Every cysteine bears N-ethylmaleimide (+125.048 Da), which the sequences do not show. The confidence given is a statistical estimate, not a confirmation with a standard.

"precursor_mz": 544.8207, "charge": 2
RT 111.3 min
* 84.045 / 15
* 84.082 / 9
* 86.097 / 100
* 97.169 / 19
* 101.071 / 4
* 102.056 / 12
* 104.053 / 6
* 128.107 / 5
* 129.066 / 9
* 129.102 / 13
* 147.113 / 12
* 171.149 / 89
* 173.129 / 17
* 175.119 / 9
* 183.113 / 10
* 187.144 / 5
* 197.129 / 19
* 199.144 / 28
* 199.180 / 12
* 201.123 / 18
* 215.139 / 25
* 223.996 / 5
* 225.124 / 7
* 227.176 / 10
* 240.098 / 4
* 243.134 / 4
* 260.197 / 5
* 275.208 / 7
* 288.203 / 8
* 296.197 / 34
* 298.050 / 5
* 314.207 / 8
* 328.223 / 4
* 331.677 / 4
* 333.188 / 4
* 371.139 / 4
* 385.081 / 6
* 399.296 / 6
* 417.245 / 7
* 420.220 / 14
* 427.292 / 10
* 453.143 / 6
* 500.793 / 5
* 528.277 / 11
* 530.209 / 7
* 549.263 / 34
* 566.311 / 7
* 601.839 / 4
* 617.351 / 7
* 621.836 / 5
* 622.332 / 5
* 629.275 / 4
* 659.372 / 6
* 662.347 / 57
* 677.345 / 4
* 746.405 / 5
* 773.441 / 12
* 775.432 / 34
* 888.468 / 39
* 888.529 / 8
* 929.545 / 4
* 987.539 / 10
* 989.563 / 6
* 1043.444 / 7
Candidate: VTLLIESGTR, probability 0.99
Formula: C47H85N13O16
Precursor error: +2.9 ppm
Share of listed intensity explained: 54%
Backbone bonds with an ion: 8 of 9
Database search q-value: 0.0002
Residues whose order the peaks leave open: G8-T9
Fragment annotation:
immonium L/I	86.097
y6	662.347
y7	775.432
b3-H2O	296.197
y5	549.263
internal TL	215.139
internal TL-H2O	197.129
b2	201.123
a2	173.129
immonium E-H2O	84.045
y4	420.220
immonium E	102.056
internal LL-CO	199.180
b2-H2O	183.113
b4	427.292
internal LL	227.176
y1	175.119
b3	314.207
internal IE-H2O	225.124
y9	989.563
a4	399.296
internal TL-CO	187.144
internal IE	243.134
y3	333.188
y6(2+)	331.677
internal TLL	328.223

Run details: Sampled organism(s): Drosophila melanogaster. Conditions of this sample: strain: S2R+; material: cells; genotype: control knockdown (lacZ dsRNA). Proteins were subjected to digestion with trypsin. The spectra come from Q Exactive Plus, and fragmentation was by HCD.